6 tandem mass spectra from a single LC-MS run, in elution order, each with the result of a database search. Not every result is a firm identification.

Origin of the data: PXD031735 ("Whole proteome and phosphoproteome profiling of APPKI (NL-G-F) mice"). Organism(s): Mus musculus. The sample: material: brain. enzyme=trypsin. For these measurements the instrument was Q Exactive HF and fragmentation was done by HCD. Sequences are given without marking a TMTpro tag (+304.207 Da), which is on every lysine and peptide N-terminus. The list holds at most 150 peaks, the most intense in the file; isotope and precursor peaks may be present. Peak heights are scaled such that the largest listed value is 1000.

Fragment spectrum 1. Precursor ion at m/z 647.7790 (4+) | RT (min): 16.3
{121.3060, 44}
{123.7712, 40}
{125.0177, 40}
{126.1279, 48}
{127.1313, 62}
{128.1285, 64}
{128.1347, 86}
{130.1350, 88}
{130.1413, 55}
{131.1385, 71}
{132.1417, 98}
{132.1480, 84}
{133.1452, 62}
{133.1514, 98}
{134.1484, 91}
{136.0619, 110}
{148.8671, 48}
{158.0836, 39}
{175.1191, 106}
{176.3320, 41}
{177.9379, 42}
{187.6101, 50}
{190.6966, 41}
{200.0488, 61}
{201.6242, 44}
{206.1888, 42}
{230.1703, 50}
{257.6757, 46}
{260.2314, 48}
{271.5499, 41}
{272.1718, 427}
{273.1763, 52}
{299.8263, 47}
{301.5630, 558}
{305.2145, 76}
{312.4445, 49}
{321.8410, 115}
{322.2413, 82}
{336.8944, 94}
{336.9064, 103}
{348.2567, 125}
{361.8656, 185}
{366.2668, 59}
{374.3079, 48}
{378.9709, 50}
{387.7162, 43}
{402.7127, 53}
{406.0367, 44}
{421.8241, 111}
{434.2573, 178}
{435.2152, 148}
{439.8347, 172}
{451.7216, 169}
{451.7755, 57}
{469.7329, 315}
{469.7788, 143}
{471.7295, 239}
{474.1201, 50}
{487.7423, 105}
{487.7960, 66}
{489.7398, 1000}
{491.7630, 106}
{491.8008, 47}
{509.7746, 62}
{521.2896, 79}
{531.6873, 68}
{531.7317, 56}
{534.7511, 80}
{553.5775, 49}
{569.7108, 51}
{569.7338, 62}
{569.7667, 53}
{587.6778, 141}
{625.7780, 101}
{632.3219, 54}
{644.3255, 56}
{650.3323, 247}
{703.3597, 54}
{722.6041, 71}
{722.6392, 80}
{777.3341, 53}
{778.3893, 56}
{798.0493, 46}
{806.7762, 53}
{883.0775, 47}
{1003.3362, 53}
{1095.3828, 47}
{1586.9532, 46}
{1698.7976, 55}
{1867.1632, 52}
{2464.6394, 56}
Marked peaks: y1 +R (175.1191); y2 +P (272.1718); b1 +E (434.2573); b2 +S (521.2896); b3 +E (650.3323); b5 +AG (778.3893); y8-H3PO4^2 (435.2152); y11-H3PO4^2 (625.7780); y14-H3PO4^2 (777.3341); b3-H2O (632.3219); b4-H2O (703.3597); tag ion (305.2145); tag reporter (126.1279); tag reporter (127.1313); tag reporter (128.1285); tag reporter (128.1347); tag reporter (130.1350); tag reporter (130.1413); tag reporter (131.1385); tag reporter (132.1417); tag reporter (132.1480); tag reporter (133.1452); tag reporter (133.1514); tag reporter (134.1484); y2 iso1 (273.1763)
Best candidate: ESEAGTGSSEHEDGEREGS[Phospho]PR via the M+1 peak
Confidence: very likely, 90%
Theoretical neutral mass: 2586.0792 Da; Bonds covered: 6 of 20

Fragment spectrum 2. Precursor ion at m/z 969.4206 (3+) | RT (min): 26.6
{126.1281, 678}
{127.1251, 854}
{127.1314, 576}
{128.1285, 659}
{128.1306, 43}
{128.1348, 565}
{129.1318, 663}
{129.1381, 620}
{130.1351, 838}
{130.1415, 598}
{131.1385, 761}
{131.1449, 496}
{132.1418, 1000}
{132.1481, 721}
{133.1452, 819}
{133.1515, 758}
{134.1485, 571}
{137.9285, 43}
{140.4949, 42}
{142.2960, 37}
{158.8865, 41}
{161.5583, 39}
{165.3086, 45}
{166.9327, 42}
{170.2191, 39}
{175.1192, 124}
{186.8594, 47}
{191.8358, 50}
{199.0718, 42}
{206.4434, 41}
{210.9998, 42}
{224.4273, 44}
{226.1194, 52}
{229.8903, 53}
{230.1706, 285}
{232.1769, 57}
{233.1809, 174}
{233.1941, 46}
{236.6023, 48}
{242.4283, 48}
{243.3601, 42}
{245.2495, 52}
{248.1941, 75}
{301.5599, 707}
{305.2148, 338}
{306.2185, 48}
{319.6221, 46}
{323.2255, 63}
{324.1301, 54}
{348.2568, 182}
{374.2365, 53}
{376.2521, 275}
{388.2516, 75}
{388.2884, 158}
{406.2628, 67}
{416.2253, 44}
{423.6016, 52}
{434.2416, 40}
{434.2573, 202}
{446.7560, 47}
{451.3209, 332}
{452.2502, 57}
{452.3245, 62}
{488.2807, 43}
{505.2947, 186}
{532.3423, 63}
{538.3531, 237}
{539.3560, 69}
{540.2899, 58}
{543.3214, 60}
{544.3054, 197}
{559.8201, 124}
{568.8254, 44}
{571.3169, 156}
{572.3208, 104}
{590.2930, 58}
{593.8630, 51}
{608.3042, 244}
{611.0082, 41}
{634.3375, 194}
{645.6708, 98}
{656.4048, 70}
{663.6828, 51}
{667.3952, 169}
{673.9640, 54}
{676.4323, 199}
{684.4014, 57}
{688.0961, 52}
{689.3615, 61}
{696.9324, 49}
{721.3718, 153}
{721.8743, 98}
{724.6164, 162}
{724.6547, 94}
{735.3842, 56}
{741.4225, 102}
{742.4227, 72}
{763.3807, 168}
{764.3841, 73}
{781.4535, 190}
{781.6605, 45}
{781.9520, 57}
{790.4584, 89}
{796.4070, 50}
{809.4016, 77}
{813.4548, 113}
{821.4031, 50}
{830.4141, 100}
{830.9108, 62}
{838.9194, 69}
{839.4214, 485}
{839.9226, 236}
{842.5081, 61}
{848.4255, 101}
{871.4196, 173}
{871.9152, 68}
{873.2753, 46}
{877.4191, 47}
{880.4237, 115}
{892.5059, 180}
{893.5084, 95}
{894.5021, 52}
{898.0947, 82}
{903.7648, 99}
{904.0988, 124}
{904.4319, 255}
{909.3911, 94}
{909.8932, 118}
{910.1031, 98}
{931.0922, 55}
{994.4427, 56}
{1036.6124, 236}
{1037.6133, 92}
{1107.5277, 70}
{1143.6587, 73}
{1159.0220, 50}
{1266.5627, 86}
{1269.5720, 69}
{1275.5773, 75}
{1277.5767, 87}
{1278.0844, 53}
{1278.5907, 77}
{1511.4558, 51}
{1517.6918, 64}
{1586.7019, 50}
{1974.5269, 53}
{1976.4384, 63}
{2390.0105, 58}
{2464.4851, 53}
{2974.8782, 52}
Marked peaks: y1 +K (451.3209); y2 +S (538.3531); y3 +E (667.3952); y5 +PQ (892.5059); y5^2 (446.7560); y7^2 +RS[Phospho] (608.3042); b1 +A (376.2521); b2 +E (505.2947); b3 +E (634.3375); b4 +E (763.3807); b6 +GG (877.4191); y11-NH3 (1586.7019); a1 (348.2568); a4 (735.3842); tag ion (305.2148); tag reporter (126.1281); tag reporter (127.1251); tag reporter (127.1314); tag reporter (128.1285); tag reporter (128.1306); tag reporter (128.1348); tag reporter (129.1318); tag reporter (129.1381); tag reporter (130.1351); tag reporter (130.1415); tag reporter (131.1385); tag reporter (131.1449); tag reporter (132.1418); tag reporter (132.1481); tag reporter (133.1452); tag reporter (133.1515); tag reporter (134.1485); tag ion iso1 (306.2185); y1 iso1 (452.3245); y2 iso1 (539.3560); b4 iso1 (764.3841); y5 iso1 (893.5084)
Best candidate: AEEEGGS[Phospho]EEEGSDRS[Phospho]PQESK via the M+1 peak
Confidence: toss-up, 55%
Could also be: AEEEGGSEEEGS[Phospho]DRS[Phospho]PQESK via the M+1 peak (long shot, 35%)

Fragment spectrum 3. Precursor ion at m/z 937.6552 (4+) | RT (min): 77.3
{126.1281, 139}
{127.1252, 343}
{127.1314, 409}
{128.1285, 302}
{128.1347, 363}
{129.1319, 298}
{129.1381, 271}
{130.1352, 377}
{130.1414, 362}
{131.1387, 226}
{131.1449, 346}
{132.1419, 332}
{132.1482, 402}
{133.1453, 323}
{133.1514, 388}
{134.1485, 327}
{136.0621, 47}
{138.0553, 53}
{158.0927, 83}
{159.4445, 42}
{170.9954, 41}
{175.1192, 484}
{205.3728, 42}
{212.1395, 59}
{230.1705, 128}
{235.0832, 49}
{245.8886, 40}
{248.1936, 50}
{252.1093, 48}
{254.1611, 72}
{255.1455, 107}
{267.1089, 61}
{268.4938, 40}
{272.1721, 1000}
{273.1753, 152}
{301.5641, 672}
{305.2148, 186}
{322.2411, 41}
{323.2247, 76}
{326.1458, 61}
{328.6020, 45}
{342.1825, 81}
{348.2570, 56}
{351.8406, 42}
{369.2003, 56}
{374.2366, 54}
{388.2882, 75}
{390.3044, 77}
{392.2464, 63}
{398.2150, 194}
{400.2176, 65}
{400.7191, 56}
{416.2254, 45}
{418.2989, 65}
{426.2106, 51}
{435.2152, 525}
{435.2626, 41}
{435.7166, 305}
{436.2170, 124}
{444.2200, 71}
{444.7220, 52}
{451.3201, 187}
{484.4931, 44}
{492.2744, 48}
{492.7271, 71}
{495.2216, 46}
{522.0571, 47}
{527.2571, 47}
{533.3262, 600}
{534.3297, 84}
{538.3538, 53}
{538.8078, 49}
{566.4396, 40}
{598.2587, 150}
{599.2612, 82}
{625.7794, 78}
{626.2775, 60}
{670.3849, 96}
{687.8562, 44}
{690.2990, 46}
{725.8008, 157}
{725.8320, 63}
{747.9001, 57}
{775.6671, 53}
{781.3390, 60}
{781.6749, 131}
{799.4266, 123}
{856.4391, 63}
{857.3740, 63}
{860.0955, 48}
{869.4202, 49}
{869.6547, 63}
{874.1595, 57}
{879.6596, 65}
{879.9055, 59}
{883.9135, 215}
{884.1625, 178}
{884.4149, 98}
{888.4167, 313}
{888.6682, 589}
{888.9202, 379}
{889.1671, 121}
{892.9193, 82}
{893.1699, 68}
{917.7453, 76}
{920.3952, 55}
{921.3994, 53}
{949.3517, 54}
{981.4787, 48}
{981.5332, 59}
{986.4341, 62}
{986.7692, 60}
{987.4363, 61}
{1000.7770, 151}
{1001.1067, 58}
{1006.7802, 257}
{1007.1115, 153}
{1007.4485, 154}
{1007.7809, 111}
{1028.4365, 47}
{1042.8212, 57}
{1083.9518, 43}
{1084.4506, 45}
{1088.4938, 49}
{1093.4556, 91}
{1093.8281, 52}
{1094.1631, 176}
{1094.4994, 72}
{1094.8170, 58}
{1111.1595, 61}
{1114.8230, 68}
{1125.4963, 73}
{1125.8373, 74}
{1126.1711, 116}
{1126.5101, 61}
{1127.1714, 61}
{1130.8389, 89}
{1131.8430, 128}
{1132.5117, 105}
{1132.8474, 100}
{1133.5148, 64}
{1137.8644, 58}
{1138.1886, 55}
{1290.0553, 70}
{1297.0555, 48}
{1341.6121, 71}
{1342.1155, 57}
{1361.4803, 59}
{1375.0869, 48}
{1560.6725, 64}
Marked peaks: y1 +R (175.1192); y2 +P (272.1721); y6 (781.3390); b1 +L (418.2989); b2 +D (533.3262); b3 +H (670.3849); b4 +E (799.4266); b4^2 (400.2176); y1-NH3 (158.0927); y2-H2O (254.1611); y2-NH3 (255.1455); y4-H3PO4 (398.2150); y5-H3PO4 (527.2571); y6-H3PO4^2 (342.1825); y8-H3PO4 (869.4202); y8-H3PO4^2 (435.2152); y9-H3PO4^2 (492.7271); y11-H3PO4^2 (625.7794); y12-H3PO4^2 (690.2990); y18-H3PO4^2 (920.3952); y20-H3PO4^2 (1028.4365); b6-H3PO4 (981.5332); b10-H3PO4^2 (747.9001); a1 (390.3044); internal-DHEL (495.2216); tag ion (305.2148); tag reporter (126.1281); tag reporter (127.1252); tag reporter (127.1314); tag reporter (128.1285); tag reporter (128.1347); tag reporter (129.1319); tag reporter (129.1381); tag reporter (130.1352); tag reporter (130.1414); tag reporter (131.1387); tag reporter (131.1449); tag reporter (132.1419); tag reporter (132.1482); tag reporter (133.1453); tag reporter (133.1514); tag reporter (134.1485); y2 iso1 (273.1753); b4^2 iso1 (400.7191); y8-H3PO4^2 iso1 (435.7166); y8-H3PO4^2 iso2 (436.2170); b2 iso1 (534.3297); y11-H3PO4^2 iso1 (626.2775)
Best candidate: LDHELS[Phospho]LDRESEAGTGSSEHEDGEREGS[Phospho]PR via the M+2 peak
Confidence: likely, 80%
Could also be: LDHELSLDRES[Phospho]EAGTGSSEHEDGEREGS[Phospho]PR via the M+2 peak (long shot, 10%)

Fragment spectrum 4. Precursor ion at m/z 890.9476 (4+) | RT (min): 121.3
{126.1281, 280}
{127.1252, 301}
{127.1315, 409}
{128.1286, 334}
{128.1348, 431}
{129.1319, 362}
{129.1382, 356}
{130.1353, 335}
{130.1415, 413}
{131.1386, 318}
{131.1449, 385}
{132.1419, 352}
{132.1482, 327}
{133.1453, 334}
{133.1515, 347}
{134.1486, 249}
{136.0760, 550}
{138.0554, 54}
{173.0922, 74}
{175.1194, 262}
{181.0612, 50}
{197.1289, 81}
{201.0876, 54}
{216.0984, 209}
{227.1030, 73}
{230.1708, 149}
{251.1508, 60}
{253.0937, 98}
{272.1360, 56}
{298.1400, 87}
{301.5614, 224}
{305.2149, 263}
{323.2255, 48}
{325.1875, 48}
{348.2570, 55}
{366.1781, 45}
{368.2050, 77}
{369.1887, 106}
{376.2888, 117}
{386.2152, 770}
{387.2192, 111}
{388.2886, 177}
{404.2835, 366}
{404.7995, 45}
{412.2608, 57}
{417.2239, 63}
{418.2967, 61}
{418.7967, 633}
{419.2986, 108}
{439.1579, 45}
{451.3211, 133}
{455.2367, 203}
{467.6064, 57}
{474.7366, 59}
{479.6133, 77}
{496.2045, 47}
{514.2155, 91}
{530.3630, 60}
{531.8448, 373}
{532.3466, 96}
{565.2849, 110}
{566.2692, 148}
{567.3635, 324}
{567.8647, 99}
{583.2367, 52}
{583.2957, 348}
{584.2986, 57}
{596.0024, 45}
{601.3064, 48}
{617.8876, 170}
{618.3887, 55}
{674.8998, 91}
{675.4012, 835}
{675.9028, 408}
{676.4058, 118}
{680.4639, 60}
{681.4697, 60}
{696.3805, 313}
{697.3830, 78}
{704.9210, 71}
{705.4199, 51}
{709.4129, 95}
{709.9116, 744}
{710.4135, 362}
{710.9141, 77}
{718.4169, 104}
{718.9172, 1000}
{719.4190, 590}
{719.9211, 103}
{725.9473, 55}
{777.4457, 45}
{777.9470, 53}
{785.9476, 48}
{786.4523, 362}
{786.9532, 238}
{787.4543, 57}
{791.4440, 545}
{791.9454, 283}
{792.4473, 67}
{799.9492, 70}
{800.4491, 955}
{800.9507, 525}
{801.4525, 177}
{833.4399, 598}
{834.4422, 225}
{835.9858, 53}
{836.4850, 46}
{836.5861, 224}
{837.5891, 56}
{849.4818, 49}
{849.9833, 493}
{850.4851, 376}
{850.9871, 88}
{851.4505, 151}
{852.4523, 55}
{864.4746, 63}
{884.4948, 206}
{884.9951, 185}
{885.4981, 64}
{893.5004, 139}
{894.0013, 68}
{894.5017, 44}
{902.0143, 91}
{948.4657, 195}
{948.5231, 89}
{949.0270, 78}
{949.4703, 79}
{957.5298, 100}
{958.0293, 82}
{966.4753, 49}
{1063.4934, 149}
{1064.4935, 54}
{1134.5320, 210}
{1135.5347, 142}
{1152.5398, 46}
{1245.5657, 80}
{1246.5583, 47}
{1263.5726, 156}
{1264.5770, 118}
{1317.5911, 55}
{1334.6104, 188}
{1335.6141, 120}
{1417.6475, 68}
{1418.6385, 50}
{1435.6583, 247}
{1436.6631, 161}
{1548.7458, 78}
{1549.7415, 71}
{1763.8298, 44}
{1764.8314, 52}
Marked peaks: y1 +R (175.1194); y3 +PN (386.2152); b1 +V (404.2835); b2 +K (836.5861); b2^2 (418.7967); b4^2 +PE (531.8448); b5^2 +A (567.3635); b6^2 +T (617.8876); b7^2 +D (675.4012); b8^2 +S (718.9172); b9^2 +Y (800.4491); b10^2 +V (849.9833); b11^2 +S (893.5004); b12^2 +Q (957.5298); y2-NH3 (272.1360); y3-H2O (368.2050); y3-NH3 (369.1887); y4-H3PO4 (455.2367); y5-H3PO4 (583.2957); y6-H3PO4 (696.3805); y7-H3PO4 (833.4399); y7-H3PO4^2 (417.2239); y8-H3PO4 (948.4657); y8-H3PO4^2 (474.7366); y9-H3PO4 (1063.4934); y10-H3PO4 (1134.5320); y11-H3PO4 (1263.5726); y12-H3PO4 (1334.6104); y13-H3PO4 (1435.6583); y14-H3PO4 (1548.7458); y16-H3PO4 (1763.8298); b8-H2O^2 (709.9116); b9-H2O^2 (791.4440); b11-H2O^2 (884.4948); b12-H2O^2 (948.5231); a1 (376.2888); internal-AT (173.0922); internal-EA (201.0876); internal-SQ (216.0984); internal-PE (227.1030); internal-HL (251.1508); internal-DH (253.0937); internal-PEA (298.1400); internal-DHL (366.1781); internal-ADDH (439.1579); internal-PEATD (514.2155); internal-KP (530.3630); imm Y (136.0760); tag ion (305.2149); tag reporter (126.1281); tag reporter (127.1252); tag reporter (127.1315); tag reporter (128.1286); tag reporter (128.1348); tag reporter (129.1319); tag reporter (129.1382); tag reporter (130.1353); tag reporter (130.1415); tag reporter (131.1386); tag reporter (131.1449); tag reporter (132.1419); tag reporter (132.1482); tag reporter (133.1453); tag reporter (133.1515); tag reporter (134.1486); y3 iso1 (387.2192); b2^2 iso1 (419.2986); b4^2 iso1 (532.3466); b5^2 iso1 (567.8647); y5-H3PO4 iso1 (584.2986); b6^2 iso1 (618.3887); b7^2 iso1 (675.9028); b7^2 iso2 (676.4058); y6-H3PO4 iso1 (697.3830); b8-H2O^2 iso1 (710.4135); b8-H2O^2 iso2 (710.9141); b8^2 iso1 (719.4190); b8^2 iso2 (719.9211); b9-H2O^2 iso1 (791.9454); b9-H2O^2 iso2 (792.4473); b9^2 iso1 (800.9507); b9^2 iso2 (801.4525); y7-H3PO4 iso1 (834.4422); b2 iso1 (837.5891); b10^2 iso1 (850.4851); b10^2 iso2 (850.9871); b11-H2O^2 iso1 (884.9951); b11-H2O^2 iso2 (885.4981); b11^2 iso1 (894.0013); b11^2 iso2 (894.5017); b12-H2O^2 iso1 (949.0270); y8-H3PO4 iso1 (949.4703); b12^2 iso1 (958.0293); y9-H3PO4 iso1 (1064.4935); y10-H3PO4 iso1 (1135.5347); y11-H3PO4 iso1 (1264.5770); y12-H3PO4 iso1 (1335.6141); y13-H3PO4 iso1 (1436.6631); y14-H3PO4 iso1 (1549.7415); y16-H3PO4 iso1 (1764.8314)
Best candidate: VKPEATDSYVSQLTAEADDHLQS[Phospho]PNR via the M+1 peak
Confidence: near certain, 99%
Theoretical neutral mass: 3558.7489 Da; Bonds covered: 13 of 25

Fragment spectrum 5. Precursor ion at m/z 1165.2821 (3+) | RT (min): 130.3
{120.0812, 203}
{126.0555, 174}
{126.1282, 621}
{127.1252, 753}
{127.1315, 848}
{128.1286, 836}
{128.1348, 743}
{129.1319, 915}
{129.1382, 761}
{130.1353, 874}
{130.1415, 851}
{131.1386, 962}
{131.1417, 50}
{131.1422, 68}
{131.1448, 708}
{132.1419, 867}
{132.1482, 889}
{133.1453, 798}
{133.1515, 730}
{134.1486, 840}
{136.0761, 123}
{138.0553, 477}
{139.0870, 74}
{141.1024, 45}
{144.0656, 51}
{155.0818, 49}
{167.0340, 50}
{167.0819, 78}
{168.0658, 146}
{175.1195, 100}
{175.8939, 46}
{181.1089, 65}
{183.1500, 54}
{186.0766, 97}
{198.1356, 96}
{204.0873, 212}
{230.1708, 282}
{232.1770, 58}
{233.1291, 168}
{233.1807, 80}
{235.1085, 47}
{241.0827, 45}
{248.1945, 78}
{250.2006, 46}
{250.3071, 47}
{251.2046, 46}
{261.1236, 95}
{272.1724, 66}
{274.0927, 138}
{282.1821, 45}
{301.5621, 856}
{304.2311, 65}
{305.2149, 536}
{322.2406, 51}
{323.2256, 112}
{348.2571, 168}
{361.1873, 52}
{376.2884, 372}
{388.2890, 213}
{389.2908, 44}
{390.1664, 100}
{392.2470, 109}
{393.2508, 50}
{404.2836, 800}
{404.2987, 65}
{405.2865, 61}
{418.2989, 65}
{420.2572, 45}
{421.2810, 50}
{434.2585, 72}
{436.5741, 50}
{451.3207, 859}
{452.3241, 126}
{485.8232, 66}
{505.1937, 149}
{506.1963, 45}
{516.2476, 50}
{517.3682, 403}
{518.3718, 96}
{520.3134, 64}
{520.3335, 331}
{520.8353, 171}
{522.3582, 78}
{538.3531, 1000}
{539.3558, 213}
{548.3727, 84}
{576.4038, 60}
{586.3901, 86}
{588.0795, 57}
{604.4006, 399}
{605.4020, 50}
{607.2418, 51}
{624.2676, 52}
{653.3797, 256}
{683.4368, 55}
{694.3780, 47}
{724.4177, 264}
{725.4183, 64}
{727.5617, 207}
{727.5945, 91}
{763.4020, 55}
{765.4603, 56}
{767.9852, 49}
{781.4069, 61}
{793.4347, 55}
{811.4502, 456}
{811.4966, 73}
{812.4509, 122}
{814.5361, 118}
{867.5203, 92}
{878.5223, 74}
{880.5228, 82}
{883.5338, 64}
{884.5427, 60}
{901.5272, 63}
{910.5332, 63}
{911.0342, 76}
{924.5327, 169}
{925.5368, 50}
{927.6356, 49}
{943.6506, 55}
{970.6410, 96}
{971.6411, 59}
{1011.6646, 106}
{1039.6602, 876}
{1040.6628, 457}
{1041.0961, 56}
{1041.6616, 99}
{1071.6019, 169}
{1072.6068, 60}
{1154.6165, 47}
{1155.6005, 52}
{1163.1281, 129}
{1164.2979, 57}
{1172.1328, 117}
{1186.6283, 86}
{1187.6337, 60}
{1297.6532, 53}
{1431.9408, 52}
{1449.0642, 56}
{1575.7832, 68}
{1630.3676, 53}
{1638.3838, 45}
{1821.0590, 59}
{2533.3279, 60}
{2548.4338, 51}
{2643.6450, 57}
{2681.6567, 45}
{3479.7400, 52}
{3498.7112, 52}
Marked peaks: y1 +K (451.3207); y2 +S (538.3531); y3 +D (653.3797); y4 +A (724.4177); y5 +S (811.4502); y6 +L (924.5327); y7 +F (1071.6019); y8 +D (1186.6283); y11 +PYE (1575.7832); b1 +V (404.2836); b2 +L (517.3682); b3 +S (604.4006); b5 +PL (814.5361); b6 +R (970.6410); b6^2 (485.8232); b12^2 (767.9852); b13^2 +S (811.4966); y5-H2O (793.4347); y9-H2O (1297.6532); b3-H2O (586.3901); b4-H2O (683.4368); b7-H2O (1039.6602); b15-H3PO4^2 (910.5332); a1 (376.2884); a3 (576.4038); internal-PY-CO (233.1291); internal-PY (261.1236); internal-PYE (390.1664); internal-PPLL (421.2810); internal-PYED (505.1937); imm F (120.0812); imm Y (136.0761); tag ion (305.2149); tag reporter (126.1282); tag reporter (127.1252); tag reporter (127.1315); tag reporter (128.1286); tag reporter (128.1348); tag reporter (129.1319); tag reporter (129.1382); tag reporter (130.1353); tag reporter (130.1415); tag reporter (131.1386); tag reporter (131.1417); tag reporter (131.1422); tag reporter (131.1448); tag reporter (132.1419); tag reporter (132.1482); tag reporter (133.1453); tag reporter (133.1515); tag reporter (134.1486); b1 iso1 (405.2865); y1 iso1 (452.3241); internal-PYED iso1 (506.1963); b2 iso1 (518.3718); y2 iso1 (539.3558); b3 iso1 (605.4020); y4 iso1 (725.4183); y5 iso1 (812.4509); b15-H3PO4^2 iso1 (911.0342); y6 iso1 (925.5368); b6 iso1 (971.6411); b7-H2O iso1 (1040.6628); b7-H2O iso2 (1041.6616); y7 iso1 (1072.6068); y8 iso1 (1187.6337)
Best candidate: VLSPLRSPPLLGSES[Phospho]PYEDFLSADSK via the M+1 peak
Confidence: very likely, 90%
Could also be: VLSPLRS[Phospho]PPLLGSESPYEDFLSADSK via the M+1 peak (long shot, 5%)
Theoretical neutral mass: 3491.8086 Da; Bonds covered: 16 of 25

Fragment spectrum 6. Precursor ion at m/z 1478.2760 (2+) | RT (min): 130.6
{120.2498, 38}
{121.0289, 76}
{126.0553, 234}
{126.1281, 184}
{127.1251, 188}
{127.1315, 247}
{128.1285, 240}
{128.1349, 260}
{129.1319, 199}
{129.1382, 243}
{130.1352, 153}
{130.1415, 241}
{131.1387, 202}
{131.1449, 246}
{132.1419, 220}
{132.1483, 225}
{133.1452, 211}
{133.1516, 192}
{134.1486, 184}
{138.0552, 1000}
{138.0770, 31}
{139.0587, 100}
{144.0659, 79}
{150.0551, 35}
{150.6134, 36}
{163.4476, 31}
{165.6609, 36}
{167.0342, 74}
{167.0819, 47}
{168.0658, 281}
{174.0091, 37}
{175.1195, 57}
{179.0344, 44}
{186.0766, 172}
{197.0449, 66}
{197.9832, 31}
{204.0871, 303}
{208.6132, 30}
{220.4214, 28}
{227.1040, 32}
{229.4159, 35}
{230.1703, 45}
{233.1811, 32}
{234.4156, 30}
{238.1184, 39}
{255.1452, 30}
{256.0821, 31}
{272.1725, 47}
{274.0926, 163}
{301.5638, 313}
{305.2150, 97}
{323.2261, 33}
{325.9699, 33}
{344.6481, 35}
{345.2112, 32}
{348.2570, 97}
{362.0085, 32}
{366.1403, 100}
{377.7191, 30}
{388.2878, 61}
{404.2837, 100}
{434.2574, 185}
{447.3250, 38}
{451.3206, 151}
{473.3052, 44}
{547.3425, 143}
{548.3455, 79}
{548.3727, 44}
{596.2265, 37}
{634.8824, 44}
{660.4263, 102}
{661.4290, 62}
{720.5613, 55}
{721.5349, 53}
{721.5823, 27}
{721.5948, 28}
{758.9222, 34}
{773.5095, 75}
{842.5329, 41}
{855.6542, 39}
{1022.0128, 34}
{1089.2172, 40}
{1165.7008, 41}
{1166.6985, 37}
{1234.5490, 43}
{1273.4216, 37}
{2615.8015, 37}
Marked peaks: y1 +R (175.1195); y2 +P (272.1725); y11 (1165.7008); b1 +E (434.2574); b2 +L (547.3425); b3 +I (660.4263); b4 +L (773.5095); y2-NH3 (255.1452); b5-H3PO4 (842.5329); tag ion (305.2150); tag reporter (126.1281); tag reporter (127.1251); tag reporter (127.1315); tag reporter (128.1285); tag reporter (128.1349); tag reporter (129.1319); tag reporter (129.1382); tag reporter (130.1352); tag reporter (130.1415); tag reporter (131.1387); tag reporter (131.1449); tag reporter (132.1419); tag reporter (132.1483); tag reporter (133.1452); tag reporter (133.1516); tag reporter (134.1486); b2 iso1 (548.3455); b3 iso1 (661.4290); y11 iso1 (1166.6985)
Best candidate: ELILS[Phospho]SEPSPAVT[Phospho]PVTPTTLIAPR via the M+2 peak
Confidence: long shot, 30%
Could also be: ELILSSEPS[Phospho]PAVT[Phospho]PVTPTTLIAPR via the M+2 peak (long shot, 15%); ELILSS[Phospho]EPSPAVT[Phospho]PVTPTTLIAPR via the M+2 peak (long shot, 15%); ELILS[Phospho]SEPS[Phospho]PAVTPVTPTTLIAPR via the M+2 peak (long shot, 10%)